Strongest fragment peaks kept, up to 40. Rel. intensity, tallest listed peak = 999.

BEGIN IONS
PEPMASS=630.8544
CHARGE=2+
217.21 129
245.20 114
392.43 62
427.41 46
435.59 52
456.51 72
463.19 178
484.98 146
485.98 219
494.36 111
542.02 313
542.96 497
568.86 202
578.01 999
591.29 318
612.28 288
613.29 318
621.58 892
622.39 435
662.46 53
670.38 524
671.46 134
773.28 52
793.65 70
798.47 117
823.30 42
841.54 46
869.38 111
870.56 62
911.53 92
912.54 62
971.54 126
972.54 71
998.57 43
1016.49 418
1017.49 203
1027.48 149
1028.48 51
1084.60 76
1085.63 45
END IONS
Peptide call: MIFAKPPSVLAS
Match confidence: firm
PTMs: none
Elemental formula: C59H97N13O15S
Calculated mass: 1259.6948 Da
Backbone bonds with an ion: 6 of 11
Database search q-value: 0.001
Source protein: Uncharacterized PIN and TRAM-domain containing protein slr1972 (slr1972, P74117)
Location: 348-359
Protein's organism: Synechocystis sp.
Observed mass: 1259.694 Da
Order not shown by the fragments: M1-I2, P6-V9, A11-S12
Peaks accounted for: 621.58 precursor-H2O++, 670.38 y7, 542.96 b10++, 1016.49 y10, 591.29 b5, 1017.49 y10 iso1, 463.19 b4, 671.46 y7 iso1, 217.21 a2, 971.54 b9, 798.47 y8, 245.20 b2, 869.38 y9, 1084.60 b10, 972.54 b9 iso1, 870.56 y9 iso1, 1085.63 b10 iso1, 998.57 y10-H2O

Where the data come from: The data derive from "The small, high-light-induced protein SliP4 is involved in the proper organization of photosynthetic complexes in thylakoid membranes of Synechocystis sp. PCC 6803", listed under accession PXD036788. The sample was prepared from Synechocystis sp. PCC 6803. Protein cleavage by trypsin. Analysis was carried out on LTQ Orbitrap Velos. Fragment masses are of low resolution, good to about 0.5 m/z.